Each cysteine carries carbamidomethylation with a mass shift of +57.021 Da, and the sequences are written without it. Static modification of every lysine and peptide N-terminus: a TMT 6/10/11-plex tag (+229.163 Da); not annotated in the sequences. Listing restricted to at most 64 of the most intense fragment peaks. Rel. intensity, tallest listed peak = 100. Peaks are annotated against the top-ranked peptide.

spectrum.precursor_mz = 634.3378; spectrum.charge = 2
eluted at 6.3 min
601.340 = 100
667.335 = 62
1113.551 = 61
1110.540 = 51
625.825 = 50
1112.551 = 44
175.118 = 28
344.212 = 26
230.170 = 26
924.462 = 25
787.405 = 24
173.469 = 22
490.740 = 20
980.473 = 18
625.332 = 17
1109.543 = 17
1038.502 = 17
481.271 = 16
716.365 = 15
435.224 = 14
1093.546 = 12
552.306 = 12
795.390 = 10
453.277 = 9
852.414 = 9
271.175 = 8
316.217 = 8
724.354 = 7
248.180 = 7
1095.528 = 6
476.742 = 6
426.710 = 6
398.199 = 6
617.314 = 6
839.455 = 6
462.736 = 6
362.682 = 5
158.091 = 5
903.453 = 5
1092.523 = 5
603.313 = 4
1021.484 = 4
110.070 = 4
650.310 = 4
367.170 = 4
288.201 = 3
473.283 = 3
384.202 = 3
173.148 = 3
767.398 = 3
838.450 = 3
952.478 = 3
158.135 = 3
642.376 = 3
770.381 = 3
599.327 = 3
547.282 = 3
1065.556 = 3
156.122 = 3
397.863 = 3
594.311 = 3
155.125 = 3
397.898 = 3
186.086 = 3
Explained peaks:
110.070	imm H
158.091	y1-NH3+
175.118	y1+
186.086	internal GQ
230.170	tag ion
271.175	y2-NH3+
288.201	y2+
316.217	a1+
344.212	b1+
362.682	b5++
398.199	b6++
426.710	b7++
453.277	a2+
462.736	y9++
473.283	y4+
481.271	b2+
490.740	b8++
547.282	b9++
552.306	b3+
601.340	y6+
625.332	p-H2O++
625.825	p-NH3++
650.310	b4-NH3+
667.335	b4+
716.365	y7+
724.354	b5+
767.398	a6+
770.381	y8-NH3+
787.405	y8+
795.390	b6+
852.414	b7+
924.462	y9+
952.478	a8+
980.473	b8+
1065.556	a9+
1093.546	b9+
First choice: NHADGAGQLR (prob. 99%)
Formula: C49[13C]4H87N18[15N]O17
Theoretical neutral mass: 1266.6632 Da
Mass error: -1.7 ppm
Intensity explained: 64%
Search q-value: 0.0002
Observed mass: 1266.661 Da
Stretches of unproven order: none

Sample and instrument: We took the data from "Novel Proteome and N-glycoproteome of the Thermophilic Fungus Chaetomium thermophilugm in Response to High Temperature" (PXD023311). Sample origin: Thermochaetoides thermophila. Sample details: strain: CGMCC 3.17990; material: mycelium; medium: CCM medium; time: 3 days growth; temperature: 30, 50 and 55 °C mixed in one TMT set; fraction: 10. Proteolysis: trypsin. The spectra come from Q Exactive Plus, and fragmentation was by HCD.